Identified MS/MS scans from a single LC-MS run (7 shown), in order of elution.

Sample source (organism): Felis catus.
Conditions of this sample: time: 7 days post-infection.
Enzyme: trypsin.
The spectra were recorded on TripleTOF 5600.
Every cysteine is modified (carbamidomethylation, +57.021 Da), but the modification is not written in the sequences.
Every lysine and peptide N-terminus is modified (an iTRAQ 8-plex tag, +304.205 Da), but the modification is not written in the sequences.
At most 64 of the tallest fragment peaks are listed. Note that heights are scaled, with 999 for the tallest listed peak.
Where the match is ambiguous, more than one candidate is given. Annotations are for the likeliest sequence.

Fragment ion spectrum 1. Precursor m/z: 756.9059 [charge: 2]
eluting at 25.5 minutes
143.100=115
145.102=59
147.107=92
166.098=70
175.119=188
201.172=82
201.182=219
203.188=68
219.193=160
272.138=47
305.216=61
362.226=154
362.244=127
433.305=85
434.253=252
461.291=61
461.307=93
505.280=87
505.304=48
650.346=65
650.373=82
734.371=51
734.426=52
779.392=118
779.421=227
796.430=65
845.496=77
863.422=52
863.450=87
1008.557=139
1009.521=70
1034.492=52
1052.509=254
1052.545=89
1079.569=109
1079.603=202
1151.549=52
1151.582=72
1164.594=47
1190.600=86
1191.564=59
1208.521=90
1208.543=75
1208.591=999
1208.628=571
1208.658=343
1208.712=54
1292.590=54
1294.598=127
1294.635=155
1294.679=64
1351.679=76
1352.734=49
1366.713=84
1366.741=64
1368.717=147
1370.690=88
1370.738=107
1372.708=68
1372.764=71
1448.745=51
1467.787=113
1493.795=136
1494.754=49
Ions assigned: 175.119 y1 | 272.138 y2-NH3 | 305.216 cleaved tag | 362.244 b1 | 433.305 a2 | 461.307 b2 | 650.373 y5 | 779.421 y6 | 863.450 b6 | 1034.492 y9-H2O | 1052.509 y9 | 1151.582 y10
Peptide: GVGTDEFTLNR (0.90)
Modifications: only the fixed ones
Calculated mass: 1511.7887 Da
From protein: Annexin (ANXA3, A0ABI7Z9A7)
Species: Felis catus
Residues the ladder does not order: G3-D5, F7-N10

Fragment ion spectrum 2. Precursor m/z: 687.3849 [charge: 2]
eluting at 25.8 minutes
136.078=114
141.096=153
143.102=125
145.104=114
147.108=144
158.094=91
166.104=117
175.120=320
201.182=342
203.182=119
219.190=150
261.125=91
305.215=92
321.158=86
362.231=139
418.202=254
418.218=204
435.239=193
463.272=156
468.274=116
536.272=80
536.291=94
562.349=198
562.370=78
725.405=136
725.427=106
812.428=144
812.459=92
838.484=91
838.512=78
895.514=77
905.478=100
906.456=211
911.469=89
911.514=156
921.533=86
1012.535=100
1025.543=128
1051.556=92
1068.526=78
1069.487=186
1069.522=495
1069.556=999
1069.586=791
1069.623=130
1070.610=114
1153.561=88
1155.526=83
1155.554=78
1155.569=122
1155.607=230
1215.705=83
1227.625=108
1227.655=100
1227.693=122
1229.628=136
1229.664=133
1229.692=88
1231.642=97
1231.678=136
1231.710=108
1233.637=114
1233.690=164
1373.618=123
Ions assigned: 136.078 Y immonium | 158.094 y1-NH3 | 175.120 y1 | 321.158 y2-NH3 | 362.231 b1 | 418.202 y3-NH3 | 435.239 y3 | 536.291 y4 | 562.349 b3 | 725.405 b4 | 812.428 y6 | 838.484 b5 | 911.514 y7 | 921.533 b6-H2O | 1012.535 y8
Peptide: GTVYLTPYR (0.99)
Modifications: only the fixed ones
Calculated mass: 1372.7658 Da
From protein: GRAM domain-containing protein (WBP2NL, A0ABI8AF01)
Species: Felis catus
Residues the ladder does not order: P7-Y8

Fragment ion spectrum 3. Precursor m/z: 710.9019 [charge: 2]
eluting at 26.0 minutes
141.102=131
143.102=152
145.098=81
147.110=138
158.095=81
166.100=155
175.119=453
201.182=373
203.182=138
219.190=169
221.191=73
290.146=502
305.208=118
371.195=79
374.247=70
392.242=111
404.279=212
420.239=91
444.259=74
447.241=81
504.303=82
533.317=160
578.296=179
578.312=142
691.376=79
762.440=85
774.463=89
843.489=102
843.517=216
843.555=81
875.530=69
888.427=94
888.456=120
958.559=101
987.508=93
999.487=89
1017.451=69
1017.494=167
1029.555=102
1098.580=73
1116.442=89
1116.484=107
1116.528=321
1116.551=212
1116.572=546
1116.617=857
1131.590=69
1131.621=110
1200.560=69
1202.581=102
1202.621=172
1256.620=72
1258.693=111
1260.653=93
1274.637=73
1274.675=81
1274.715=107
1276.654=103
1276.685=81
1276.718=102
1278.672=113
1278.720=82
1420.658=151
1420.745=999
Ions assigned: 158.095 y1-NH3 | 175.119 y1 | 392.242 b1 | 447.241 y5 | 578.312 b3 | 762.440 b5 | 843.517 y9 | 875.530 b6 | 1029.555 y11
Peptide: SADIALVAGGSR (0.90)
Modifications: only the fixed ones
Calculated mass: 1419.7988 Da
Residues the ladder does not order: A2-D3, I4-A5, A8-S11

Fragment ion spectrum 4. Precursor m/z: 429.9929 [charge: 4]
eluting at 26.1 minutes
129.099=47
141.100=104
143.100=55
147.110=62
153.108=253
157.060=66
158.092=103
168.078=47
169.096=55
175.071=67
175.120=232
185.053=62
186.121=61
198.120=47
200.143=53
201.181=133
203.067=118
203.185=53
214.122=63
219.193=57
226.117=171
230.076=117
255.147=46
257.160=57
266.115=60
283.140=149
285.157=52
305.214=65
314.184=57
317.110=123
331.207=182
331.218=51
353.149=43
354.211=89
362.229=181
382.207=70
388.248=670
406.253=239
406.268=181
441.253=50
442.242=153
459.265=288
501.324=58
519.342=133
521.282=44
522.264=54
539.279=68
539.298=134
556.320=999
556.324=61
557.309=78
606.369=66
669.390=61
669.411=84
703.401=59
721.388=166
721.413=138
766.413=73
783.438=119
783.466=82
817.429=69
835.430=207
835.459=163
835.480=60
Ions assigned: 158.092 y1-NH3 | 175.071 int. SD-CO | 175.120 y1 | 203.067 int. SD | 226.117 int. PQ | 230.076 int. DN | 257.160 y2-NH3 | 283.140 int. PQG | 285.157 int. QGV | 305.214 cleaved tag | 314.184 y3-NH3 | 317.110 int. SDN | 331.207 y3 | 382.207 int. PQGV | 406.268 b1 | 442.242 y4-NH3 | 459.265 y4 | 501.324 b2-H2O | 519.342 b2 | 539.298 y5-NH3 | 556.320 y5 | 606.369 b3 | 669.411 y6 | 703.401 b4-H2O | 721.413 b4 | 766.413 y7-NH3 | 783.438 y7 | 817.429 b5-H2O | 835.459 b5
Peptide: TLSDNVNLPQGVR (0.99)
Modifications: only the fixed ones
Calculated mass: 1715.9473 Da
From protein: non-specific serine/threonine protein kinase (DCLK1, A0ABI7ZA25)
Species: Felis catus
Residues the ladder does not order: G11-V12

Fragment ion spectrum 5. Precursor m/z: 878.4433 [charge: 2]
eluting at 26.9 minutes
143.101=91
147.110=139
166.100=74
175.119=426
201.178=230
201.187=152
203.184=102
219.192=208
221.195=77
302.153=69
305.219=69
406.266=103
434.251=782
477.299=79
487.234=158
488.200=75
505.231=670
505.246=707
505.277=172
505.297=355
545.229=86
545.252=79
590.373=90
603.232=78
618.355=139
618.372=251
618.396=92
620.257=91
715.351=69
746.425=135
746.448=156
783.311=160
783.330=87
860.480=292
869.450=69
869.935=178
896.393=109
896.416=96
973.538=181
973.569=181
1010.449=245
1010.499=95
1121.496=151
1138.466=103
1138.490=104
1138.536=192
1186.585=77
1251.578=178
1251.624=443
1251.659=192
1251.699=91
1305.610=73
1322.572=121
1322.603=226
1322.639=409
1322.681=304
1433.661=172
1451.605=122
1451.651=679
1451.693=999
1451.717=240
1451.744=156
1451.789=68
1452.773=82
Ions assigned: 175.119 y1 | 406.266 a1 | 434.251 b1 | 477.299 a2 | 487.234 y4-H2O | 488.200 y4-NH3 | 505.231 y4 | 505.297 b2 | 590.373 a3 | 603.232 y5-NH3 | 618.372 b3 | 620.257 y5 | 746.425 b4 | 783.330 y6 | 860.480 b5 | 869.450 parent-H2O 2+ | 869.935 parent-NH3 2+ | 896.416 y7 | 973.569 b6 | 1010.449 y8 | 1121.496 y9-NH3 | 1138.490 y9 | 1251.578 y10 | 1251.659 b8 | 1305.610 y11-NH3 | 1322.639 y11
Peptide: EALQNIYDQSDR (0.99)
Modifications: only the fixed ones
Calculated mass: 1754.8742 Da
From protein: Dihydropyrimidinase-related protein 2 (DPYSL2, A0ABI7XY36)
Species: Felis catus
Residues the ladder does not order: Q9-D11

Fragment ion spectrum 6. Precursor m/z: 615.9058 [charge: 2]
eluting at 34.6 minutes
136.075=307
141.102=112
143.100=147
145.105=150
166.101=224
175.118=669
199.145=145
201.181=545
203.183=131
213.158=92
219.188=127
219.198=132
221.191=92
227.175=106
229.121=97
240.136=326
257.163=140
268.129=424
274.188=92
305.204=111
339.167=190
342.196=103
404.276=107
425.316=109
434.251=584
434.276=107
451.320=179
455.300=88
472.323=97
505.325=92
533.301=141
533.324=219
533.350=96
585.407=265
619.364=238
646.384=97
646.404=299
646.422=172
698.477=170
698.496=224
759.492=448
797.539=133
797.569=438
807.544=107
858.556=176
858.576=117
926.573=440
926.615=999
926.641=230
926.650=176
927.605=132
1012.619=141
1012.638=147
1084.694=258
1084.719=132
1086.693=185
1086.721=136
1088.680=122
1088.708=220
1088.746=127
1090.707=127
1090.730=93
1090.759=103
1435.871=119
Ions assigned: 175.118 y1 | 257.163 y2-NH3 | 274.188 y2 | 434.251 b1 | 455.300 y4-NH3 | 472.323 y4 | 505.325 a2 | 533.324 b2 | 585.407 y5 | 646.404 b3 | 698.496 y6 | 759.492 b4 | 797.569 y7 | 858.556 b5
Peptide: EVLIVVVR (0.99)
Modifications: only the fixed ones
Calculated mass: 1229.8014 Da
From protein: Protein kinase C (PRKCB, A0ABI7YS37)
Species: Felis catus
Residues the ladder does not order: none

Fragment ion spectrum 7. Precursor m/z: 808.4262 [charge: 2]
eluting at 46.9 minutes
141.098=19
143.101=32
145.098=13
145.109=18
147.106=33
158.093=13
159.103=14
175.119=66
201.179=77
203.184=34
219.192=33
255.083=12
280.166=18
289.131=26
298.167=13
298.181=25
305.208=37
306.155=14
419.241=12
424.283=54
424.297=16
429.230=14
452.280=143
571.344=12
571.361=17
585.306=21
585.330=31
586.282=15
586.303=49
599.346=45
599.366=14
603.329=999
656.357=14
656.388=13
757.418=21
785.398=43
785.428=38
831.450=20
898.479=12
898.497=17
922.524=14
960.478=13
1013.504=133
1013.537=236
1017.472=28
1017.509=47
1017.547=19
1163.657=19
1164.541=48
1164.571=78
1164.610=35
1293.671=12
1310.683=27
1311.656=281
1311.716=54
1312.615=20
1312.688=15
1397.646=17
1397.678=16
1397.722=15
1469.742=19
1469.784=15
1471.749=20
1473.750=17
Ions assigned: 158.093 y1-NH3 | 175.119 y1 | 289.131 y2-NH3 | 306.155 y2 | 419.241 y3 | 424.283 a1 | 452.280 b1 | 571.361 a2 | 585.306 y5-H2O | 586.303 y5-NH3 | 599.346 b2 | 603.329 y5 | 757.418 a4 | 785.428 b4 | 831.450 y7 | 898.497 b5 | 960.478 y8 | 1013.537 b6 | 1017.509 y9 | 1164.571 y10 | 1310.683 b9
Peptide: FFGEIDPSLMR (0.99)
Modifications: only the fixed ones
Calculated mass: 1614.8383 Da
From protein: VWFA domain-containing protein (CACNA2D1, A0ABI7YA92)
Species: Felis catus
Residues the ladder does not order: P7-S8